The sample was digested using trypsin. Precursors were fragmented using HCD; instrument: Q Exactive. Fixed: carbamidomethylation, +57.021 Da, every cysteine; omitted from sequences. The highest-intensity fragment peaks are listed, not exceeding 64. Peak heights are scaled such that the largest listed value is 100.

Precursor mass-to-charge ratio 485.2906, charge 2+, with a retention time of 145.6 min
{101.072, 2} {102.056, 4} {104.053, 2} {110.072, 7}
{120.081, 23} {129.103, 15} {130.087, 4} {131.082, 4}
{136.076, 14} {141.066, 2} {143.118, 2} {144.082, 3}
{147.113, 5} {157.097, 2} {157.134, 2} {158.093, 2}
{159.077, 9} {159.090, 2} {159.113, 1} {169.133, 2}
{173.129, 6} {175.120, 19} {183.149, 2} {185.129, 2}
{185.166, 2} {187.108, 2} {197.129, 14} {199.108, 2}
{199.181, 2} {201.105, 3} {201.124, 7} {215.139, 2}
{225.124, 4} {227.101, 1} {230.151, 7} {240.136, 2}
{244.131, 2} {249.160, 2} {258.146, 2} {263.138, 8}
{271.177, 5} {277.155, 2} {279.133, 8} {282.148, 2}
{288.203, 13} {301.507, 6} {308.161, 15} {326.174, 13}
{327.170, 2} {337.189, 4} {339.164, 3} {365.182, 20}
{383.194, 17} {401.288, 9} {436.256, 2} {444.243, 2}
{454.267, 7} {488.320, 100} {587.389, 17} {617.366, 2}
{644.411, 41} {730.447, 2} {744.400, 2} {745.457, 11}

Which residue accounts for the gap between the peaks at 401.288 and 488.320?
With a residue mass of 87.032, serine (S) matches the gap of 87.032.

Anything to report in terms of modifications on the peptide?
Yes, the peptide is modified: cyclisation to pyroglutamate on the N-terminus.

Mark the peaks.
imm(Q) at 101.072 | internal GV-28 at 129.103 | internal TG-28 at 131.082 | internal TG-18 at 141.066 | internal GV at 157.097 | y1-17 at 158.093 | internal TG at 159.077 | internal VS-28 at 159.113 | internal SI-28 at 173.129 | y1 at 175.120 | internal VS at 187.108 | a2 at 197.129 | internal SI at 201.124 | internal IT at 215.139 | b2 at 225.124 | internal TGV-18 at 240.136 | internal GVS at 244.131 | internal TGV at 258.146 | y2-17 at 271.177 | y2 at 288.203 | b3-18 at 308.161 | b3 at 326.174 | b4-18 at 365.182 | b4 at 383.194 | y3 at 401.288 | y4 at 488.320 | y5 at 587.389 | y6 at 644.411 | y7 at 745.457

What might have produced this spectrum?
(-17.03)-QITGVSILR - high

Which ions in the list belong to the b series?
b2, b3 and b4.

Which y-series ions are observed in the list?
y1, y2, y3, y4, y5, y6 and y7.

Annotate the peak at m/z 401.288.
m/z 401.288 is y3: the last 3 residues (ILR), charge 1+.

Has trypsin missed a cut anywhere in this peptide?
None.